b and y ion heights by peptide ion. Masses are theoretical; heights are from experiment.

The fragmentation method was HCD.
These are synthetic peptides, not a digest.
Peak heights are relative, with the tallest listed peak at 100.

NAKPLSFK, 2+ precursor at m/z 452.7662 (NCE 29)
[
147.1128 / 47 (y1)
186.0873 / 3 (b2)
294.1812 / 27 (y2)
296.1787 / 9 (y5++)
314.1823 / 11 (b3)
381.2133 / 38 (y3)
411.2350 / 2 (b4)
494.2973 / 7 (y4)
524.3191 / 7 (b5)
591.3501 / 100 (y5)
611.3511 / 13 (b6)
758.4196 / 16 (b7)
]

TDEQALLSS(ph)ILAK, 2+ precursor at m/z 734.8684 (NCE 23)
[
147.1128 / 25 (y1)
217.0819 / 21 (b2)
218.1499 / 52 (y2)
331.2340 / 25 (y3)
346.1245 / 25 (b3)
474.1831 / 32 (b4)
545.2202 / 67 (b5)
611.3164 / 30 (y5)
626.8311 / 25 (y11++)
658.3043 / 72 (b6)
698.3484 / 82 (y6)
771.3883 / 53 (b7)
811.4325 / 100 (y7)
858.4203 / 23 (b8)
924.5165 / 71 (y8)
995.5536 / 66 (y9)
1251.5868 / 14 (b11)
1322.6239 / 11 (b12)
]

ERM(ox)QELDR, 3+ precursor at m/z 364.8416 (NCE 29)
[
175.1190 / 72 (y1)
286.1510 / 11 (b2)
290.1459 / 100 (y2)
403.2299 / 85 (y3)
532.2725 / 19 (y4)
561.2449 / 8 (b4)
660.3311 / 2 (y5)
690.2875 / 5 (b5)
]

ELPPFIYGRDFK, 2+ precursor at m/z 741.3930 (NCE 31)
[
147.1128 / 2 (y1)
243.1339 / 4 (b2)
294.1812 / 5 (y2)
523.2769 / 2 (y8++)
571.8033 / 13 (y9++)
620.3297 / 100 (y10++)
622.3307 / 3 (y5)
785.3940 / 7 (y6)
898.4781 / 4 (y7)
1045.5465 / 4 (y8)
1142.5994 / 12 (y9)
1188.6047 / 1 (b10)
1239.6521 / 6 (y10)
]

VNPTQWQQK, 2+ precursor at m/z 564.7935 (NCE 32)
[
147.1128 / 7 (y1)
214.1186 / 41 (b2)
275.1714 / 8 (y2)
403.2299 / 9 (y3)
409.7114 / 2 (y6++)
458.2378 / 100 (y7++)
515.2593 / 4 (y8++)
589.3093 / 28 (y4)
717.3679 / 22 (y5)
818.4155 / 30 (y6)
915.4683 / 78 (y7)
1029.5112 / 2 (y8)
]

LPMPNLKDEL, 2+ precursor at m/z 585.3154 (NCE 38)
[
132.1019 / 11 (y1)
211.1441 / 66 (b2)
261.1445 / 1 (y2)
342.1846 / 5 (b3)
414.7267 / 29 (y7++)
439.2374 / 1 (b4)
455.2468 / 1 (b8++)
480.2469 / 5 (y8++)
504.2664 / 44 (y4)
528.7733 / 4 (y9++)
553.2803 / 8 (b5)
617.3505 / 22 (y5)
666.3643 / 3 (b6)
731.3934 / 15 (y6)
794.4593 / 2 (b7)
828.4462 / 100 (y7)
909.4863 / 1 (b8)
959.4866 / 16 (y8)
1056.5394 / 4 (y9)
]

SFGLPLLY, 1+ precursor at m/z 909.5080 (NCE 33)
[
182.0812 / 4 (y1)
235.1077 / 21 (b2)
292.1292 / 88 (b3)
295.1652 / 65 (y2)
405.2133 / 17 (b4)
408.2493 / 5 (y3)
502.2660 / 15 (b5)
505.3021 / 100 (y4)
615.3501 / 17 (b6)
618.3861 / 3 (y5)
728.4341 / 4 (b7)
]

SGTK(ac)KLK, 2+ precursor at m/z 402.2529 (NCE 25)
[
145.0608 / 60 (b2)
147.1128 / 99 (y1)
246.1084 / 15 (b3)
260.1969 / 57 (y2)
279.7023 / 2 (y4++)
330.2262 / 79 (y5++)
358.7369 / 100 (y6++)
388.2918 / 24 (y3)
416.2140 / 10 (b4)
544.3090 / 12 (b5)
558.3973 / 57 (y4)
657.3930 / 61 (b6)
659.4450 / 63 (y5)
716.4665 / 26 (y6)
]